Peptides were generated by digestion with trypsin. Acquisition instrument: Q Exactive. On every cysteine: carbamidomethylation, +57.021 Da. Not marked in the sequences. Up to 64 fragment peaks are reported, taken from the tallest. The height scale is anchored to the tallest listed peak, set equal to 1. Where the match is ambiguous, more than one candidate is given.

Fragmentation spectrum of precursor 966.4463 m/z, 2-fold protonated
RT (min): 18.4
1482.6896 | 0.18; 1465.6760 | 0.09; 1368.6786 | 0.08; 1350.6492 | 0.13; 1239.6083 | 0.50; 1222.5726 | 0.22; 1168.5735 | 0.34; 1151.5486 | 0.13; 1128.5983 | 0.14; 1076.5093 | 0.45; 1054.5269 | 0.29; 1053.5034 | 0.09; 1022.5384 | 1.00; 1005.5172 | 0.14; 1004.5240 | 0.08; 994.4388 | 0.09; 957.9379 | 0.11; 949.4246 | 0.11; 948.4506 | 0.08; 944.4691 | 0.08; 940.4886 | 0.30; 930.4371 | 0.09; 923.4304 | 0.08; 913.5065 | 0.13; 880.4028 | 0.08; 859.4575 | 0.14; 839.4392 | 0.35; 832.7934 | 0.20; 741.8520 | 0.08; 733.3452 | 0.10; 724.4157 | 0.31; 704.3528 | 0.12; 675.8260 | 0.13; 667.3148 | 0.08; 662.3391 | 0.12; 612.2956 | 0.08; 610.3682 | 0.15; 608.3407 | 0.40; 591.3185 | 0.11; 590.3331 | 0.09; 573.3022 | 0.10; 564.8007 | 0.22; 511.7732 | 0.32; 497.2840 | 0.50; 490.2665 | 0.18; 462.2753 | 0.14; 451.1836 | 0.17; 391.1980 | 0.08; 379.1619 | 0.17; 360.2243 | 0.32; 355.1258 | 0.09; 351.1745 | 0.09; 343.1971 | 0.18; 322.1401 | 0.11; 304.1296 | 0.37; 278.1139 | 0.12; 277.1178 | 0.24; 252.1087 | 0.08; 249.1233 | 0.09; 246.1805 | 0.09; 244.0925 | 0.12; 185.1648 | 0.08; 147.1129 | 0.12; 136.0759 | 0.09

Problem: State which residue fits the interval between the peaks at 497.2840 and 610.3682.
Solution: The peaks are 113.0842 apart, matching leucine or isoleucine (L/I) with residue mass 113.0841.

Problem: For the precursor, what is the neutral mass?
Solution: 1930.878 Da; that is (m/z − 1.00728) times 2.

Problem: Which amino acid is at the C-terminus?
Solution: Residue: lysine (K).

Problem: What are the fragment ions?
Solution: y1 at 147.1129, int. EN at 244.0925, y2 at 246.1805, int. FE-CO at 249.1233, int. HN at 252.1087, int. FE at 277.1178, b3-H2O at 304.1296, b3 at 322.1401, y3-NH3 at 343.1971, y3 at 360.2243, b4 at 451.1836, y4 at 497.2840, y5 at 610.3682, y12-NH3 2+ at 675.8260, y6 at 724.4157, y7 at 839.4392, y8 at 940.4886, p-NH3 2+ at 957.9379, y9 at 1054.5269, y10-NH3 at 1151.5486, y10 at 1168.5735, y11-NH3 at 1222.5726, y11 at 1239.6083, y12-NH3 at 1350.6492

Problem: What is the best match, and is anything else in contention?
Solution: SSFENQANNTDNIHNVK, 0.99

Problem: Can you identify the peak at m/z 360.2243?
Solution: Ion y3 is the peak at m/z 360.2243: the last 3 residues (NVK), charge 1+.

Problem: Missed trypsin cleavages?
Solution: None.